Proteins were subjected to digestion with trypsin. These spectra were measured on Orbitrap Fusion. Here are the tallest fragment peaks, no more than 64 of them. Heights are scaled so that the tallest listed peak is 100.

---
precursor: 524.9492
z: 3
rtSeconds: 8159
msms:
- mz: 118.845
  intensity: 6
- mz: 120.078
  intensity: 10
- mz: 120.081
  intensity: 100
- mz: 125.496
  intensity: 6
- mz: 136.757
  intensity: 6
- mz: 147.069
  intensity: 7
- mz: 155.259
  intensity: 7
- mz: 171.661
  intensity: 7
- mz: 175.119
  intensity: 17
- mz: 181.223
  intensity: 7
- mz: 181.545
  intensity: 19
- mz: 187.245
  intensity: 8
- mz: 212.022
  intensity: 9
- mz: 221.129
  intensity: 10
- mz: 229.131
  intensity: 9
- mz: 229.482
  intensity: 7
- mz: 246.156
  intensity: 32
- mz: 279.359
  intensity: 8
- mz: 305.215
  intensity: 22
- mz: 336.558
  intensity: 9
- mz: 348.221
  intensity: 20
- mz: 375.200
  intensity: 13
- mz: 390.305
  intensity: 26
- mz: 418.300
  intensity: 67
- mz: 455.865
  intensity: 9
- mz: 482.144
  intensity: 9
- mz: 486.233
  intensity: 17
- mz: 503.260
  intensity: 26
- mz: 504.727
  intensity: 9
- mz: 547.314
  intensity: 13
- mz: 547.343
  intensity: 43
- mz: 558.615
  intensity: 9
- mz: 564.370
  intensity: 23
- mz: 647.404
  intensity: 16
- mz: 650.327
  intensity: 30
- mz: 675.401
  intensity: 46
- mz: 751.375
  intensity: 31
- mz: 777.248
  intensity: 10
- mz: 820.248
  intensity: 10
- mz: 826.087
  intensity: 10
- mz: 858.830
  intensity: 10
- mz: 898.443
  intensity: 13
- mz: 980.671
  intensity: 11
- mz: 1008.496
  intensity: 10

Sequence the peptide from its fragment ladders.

Neutral mass 1571.826 Da (precursor m/z 524.9492, 3+).

y ladder from the C-terminus, baseline water + proton = 19.018:
y1 175.119: +156.101 = R
y2 246.156: +71.037 = A
y3 375.200: +129.044 = E
y4 503.260: +128.060 = Q
y5 650.327: +147.067 = F
y6 751.375: +101.048 = T
y7 898.443: +147.068 = F
Step from the final y ion to the whole peptide (MH+): 674.39 = residues not identified by this step

b series, read from the N-terminus, starting from a proton (1.007):
b1 418.300: +417.293 = L/I with the terminal +304.21
b2 547.343: +129.043 = E
b3 675.401: +128.058 = Q

It matches [+304.2071]-LEQFTFQEAR, which is 1571.827 Da by calculation. Telling L from I takes more than these masses.

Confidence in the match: confident, 99%
Peak assignments: imm F 120.081, b1 418.300, b3 675.401, b2 547.343, y2 246.156, y6 751.375, y5 650.327, y4 503.260, a1 390.305, cleaved tag 305.215, y4-17 486.233, y1 175.119, a3 647.404, y3 375.200, y7 898.443, y8-18 1008.496, y2-17 229.131